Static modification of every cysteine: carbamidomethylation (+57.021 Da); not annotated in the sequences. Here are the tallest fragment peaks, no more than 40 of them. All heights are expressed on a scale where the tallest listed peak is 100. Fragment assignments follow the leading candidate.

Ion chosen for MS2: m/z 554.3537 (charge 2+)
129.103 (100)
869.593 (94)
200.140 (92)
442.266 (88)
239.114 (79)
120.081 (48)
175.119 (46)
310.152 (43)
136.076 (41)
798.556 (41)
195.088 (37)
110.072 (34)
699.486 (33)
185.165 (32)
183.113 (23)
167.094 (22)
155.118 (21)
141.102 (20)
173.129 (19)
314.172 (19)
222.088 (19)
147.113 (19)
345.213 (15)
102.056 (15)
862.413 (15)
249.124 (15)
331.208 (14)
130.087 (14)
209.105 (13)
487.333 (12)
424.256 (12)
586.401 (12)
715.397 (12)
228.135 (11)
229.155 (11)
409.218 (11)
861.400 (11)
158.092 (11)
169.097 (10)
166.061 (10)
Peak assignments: 175.119 (y(1)); 487.333 (y(4)); 586.401 (y(5)); 699.486 (y(6)); 798.556 (y(7)); 869.593 (y(8)); 239.114 (b(2)); 310.152 (b(3)); 409.218 (b(4)); 158.092 (y(1)-NH3); 110.072 (Imm-H)
Best hit: THAVLVAIKR [firm, 99%]
Modifications: none | Theoretical neutral mass: 1106.6924 Da | Matched intensity: 35% | Protein match: Proteasome subunit alpha type (pca-6, Q1K6X9) | Protein positions: 42-51 | Protein's organism: Neurospora crassa | Residues the ladder does not order: T1-H2, A7-K9

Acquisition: Organism of origin: Neurospora crassa. Recorded for this sample: strain: FGSC 2489; genotype: wild type; medium: Vogel's salts, pre-grown on 2% sucrose; treatment: D-galacturonic acid + L-rhamnose; dose: 1 mM each; time: 2 minute. The digest was prepared with trypsin. The measurements were made on Q Exactive.